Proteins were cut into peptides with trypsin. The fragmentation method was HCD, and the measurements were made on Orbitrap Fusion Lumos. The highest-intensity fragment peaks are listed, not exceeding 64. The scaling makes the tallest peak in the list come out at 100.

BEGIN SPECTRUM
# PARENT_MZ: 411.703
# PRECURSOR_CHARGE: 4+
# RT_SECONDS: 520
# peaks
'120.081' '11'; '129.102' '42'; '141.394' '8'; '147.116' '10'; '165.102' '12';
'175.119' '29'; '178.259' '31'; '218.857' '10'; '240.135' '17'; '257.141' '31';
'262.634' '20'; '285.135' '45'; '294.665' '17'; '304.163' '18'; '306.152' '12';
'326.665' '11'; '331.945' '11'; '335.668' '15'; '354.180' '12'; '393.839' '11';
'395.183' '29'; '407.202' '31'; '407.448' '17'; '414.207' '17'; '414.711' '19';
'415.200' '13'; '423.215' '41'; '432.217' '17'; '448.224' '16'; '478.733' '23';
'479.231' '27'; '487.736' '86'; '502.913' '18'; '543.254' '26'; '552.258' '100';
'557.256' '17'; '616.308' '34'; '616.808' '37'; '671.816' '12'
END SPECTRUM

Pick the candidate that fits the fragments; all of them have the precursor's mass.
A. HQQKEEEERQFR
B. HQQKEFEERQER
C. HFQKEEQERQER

C. Matched b and y fragment ions: 2 for A, 5 for B and 11 for C.

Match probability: 99%
Peak assignments: imm(F) (120.08) | y1 (175.12) | a2 (257.14) | b4-17^2+ (262.63) | b2 (285.14) | y4^2+ (294.67) | y2 (304.16) | b5-18^2+ (326.67) | b5^2+ (335.67) | b3-18 (395.18) | prec-18^4+ (407.20) | prec-17^4+ (407.45) | y3-18 (414.21) | y6^2+ (423.22) | y3 (432.22) | y7-18^2+ (478.73) | y7-18^2+ M+1 (479.23) | y7^2+ (487.74) | y11^3+ (502.91) | y8-18^2+ (543.25) | y8^2+ (552.26) | y9^2+ (616.31) | y9^2+ M+1 (616.81) | y10-17^2+ (671.82)